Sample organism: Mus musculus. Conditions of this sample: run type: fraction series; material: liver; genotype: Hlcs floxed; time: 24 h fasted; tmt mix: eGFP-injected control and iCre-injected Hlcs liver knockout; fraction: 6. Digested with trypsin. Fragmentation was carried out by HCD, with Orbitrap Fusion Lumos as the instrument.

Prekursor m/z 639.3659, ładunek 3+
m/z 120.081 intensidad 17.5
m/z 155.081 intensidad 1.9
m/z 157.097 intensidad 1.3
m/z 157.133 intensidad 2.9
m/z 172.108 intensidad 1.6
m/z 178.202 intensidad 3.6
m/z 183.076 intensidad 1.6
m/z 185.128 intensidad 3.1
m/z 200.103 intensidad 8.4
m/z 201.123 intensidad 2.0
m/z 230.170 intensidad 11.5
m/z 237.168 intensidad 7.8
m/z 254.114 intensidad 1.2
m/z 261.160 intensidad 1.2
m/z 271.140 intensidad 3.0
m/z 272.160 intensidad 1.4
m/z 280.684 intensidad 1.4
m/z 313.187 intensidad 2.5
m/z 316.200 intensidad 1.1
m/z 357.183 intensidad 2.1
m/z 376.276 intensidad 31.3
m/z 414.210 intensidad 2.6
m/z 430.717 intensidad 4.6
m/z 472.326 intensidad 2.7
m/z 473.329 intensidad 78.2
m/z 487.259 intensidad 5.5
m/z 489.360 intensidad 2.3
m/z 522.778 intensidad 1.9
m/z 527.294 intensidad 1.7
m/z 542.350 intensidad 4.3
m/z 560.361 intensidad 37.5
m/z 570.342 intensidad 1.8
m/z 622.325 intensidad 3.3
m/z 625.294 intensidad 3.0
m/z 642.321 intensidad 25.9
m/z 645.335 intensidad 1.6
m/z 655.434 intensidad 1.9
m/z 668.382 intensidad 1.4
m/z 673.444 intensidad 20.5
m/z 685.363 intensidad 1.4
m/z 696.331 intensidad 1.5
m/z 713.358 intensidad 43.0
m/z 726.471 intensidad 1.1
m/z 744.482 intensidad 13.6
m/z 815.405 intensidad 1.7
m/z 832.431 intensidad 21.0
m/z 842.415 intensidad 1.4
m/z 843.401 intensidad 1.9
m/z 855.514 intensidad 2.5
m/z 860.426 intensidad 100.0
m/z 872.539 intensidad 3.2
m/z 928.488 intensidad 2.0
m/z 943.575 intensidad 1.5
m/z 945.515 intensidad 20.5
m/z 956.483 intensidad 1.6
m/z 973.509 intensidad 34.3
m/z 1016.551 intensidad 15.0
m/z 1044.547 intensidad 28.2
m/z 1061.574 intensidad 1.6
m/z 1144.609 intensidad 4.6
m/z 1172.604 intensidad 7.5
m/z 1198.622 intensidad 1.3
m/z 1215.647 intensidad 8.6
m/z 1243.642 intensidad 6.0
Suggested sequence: RQELDAFLAQALSPK(+229.16) 0.99
Error: +1.5 ppm
Matched intensity: 96%
Backbone bonds with an ion: 12 of 14
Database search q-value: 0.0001
Observed mass: 1915.076 Da
Ion assignments: 120.081 = imm. F | 157.133 = LA-CO internal | 172.108 = AQ-CO internal | 185.128 = LA internal | 200.103 = AQ internal | 201.123 = LS internal | 230.170 = cleaved tag | 237.168 = y2++ | 261.160 = FL internal | 271.140 = AQA internal | 272.160 = ALS internal | 280.684 = y3++ | 313.187 = LAQ internal | 357.183 = b6++ | 376.276 = y1+ | 414.210 = b3+ | 430.717 = b7++ | 473.329 = y2+ | 487.259 = b8++ | 522.778 = b9++ | 527.294 = b4+ | 542.350 = y3-H2O+ | 560.361 = y3+ | 622.325 = b11++ | 625.294 = b5-NH3+ | 642.321 = b5+ | 655.434 = y4-H2O+ | 673.444 = y4+ | 685.363 = a6+ | 696.331 = b6-NH3+ | 713.358 = b6+ | 726.471 = y5-H2O+ | 744.482 = y5+ | 832.431 = a7+ | 842.415 = b7-H2O+ | 843.401 = b7-NH3+ | 855.514 = y6-NH3+ | 860.426 = b7+ | 872.539 = y6+ | 943.575 = y7+ | 945.515 = a8+ | 956.483 = b8-NH3+ | 973.509 = b8+ | 1016.551 = a9+ | 1044.547 = b9+ | 1144.609 = a10+ | 1172.604 = b10+ | 1215.647 = a11+ | 1243.642 = b11+